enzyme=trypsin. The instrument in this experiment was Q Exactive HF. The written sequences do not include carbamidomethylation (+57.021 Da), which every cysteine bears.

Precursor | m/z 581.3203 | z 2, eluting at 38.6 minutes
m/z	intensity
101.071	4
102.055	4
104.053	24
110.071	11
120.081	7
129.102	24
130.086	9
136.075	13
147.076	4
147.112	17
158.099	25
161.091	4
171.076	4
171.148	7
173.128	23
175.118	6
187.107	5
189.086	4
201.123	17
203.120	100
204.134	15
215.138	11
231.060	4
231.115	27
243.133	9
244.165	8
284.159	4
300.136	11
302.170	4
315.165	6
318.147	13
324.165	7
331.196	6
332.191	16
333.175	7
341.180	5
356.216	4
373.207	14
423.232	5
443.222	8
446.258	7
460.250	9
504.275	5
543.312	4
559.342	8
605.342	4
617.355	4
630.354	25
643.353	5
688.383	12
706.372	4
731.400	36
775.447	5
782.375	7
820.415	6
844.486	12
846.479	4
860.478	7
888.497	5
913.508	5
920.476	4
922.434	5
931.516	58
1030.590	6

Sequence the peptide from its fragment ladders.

Precursor: m/z 581.3203; charge: 2+; neutral mass: 1160.626 Da.

y series (read from the C-terminus; start 19.018, water plus a proton):
y1 147.112: +128.094 = K
y2 204.134: +57.022 = G
y(n) 332.191: +128.057 = a gap (could be Q, or A + G, in either order)
y(n) 460.250: +128.059 = Q
y(n) 630.354: +170.104 = a gap (could be A + V, or G + L/I, in either order)
y(n) 731.400: +101.046 = T
y(n) 844.486: +113.086 = L/I
y(n) 931.516: +87.030 = S
y(n) 1030.590: +99.074 = V
MH+ exceeds the last y ion by 131.04, corresponding to M

The b-ion series, read from the N-terminus, with a start of 1.007 (one proton):
b2 231.115: +230.108 = a gap (could be E + T, or M + V, in either order)
b3 318.147: +87.032 = S

Together the steps give MVSLT<170.104>Q<128.057>GK, with each open stretch written as its mass. Any L could be I.

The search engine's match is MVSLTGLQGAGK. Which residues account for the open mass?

170.104 = GL (calculated 170.106)
128.057 = GA (calculated 128.059)
The whole peptide comes to 1160.622 Da, against 1160.626 measured.

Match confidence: 0.99
Peak annotations:
mz,ion
203.12,a2
931.52,y10
731.40,y8
231.12,b2
630.35,y7
129.10,y1-H2O
104.05,imm(M)
173.13,SL-CO internal
147.11,y1
201.12,SL internal
332.19,y4
204.13,y2
318.15,b3
844.49,y9
300.14,b3-H2O
215.14,LT internal
460.25,y5
130.09,y1-NH3
443.22,y5-NH3
315.17,y4-NH3
1030.59,y11
913.51,y10-H2O
187.11,y2-NH3
302.17,SLT internal
284.16,SLT-H2O internal
101.07,imm(Q)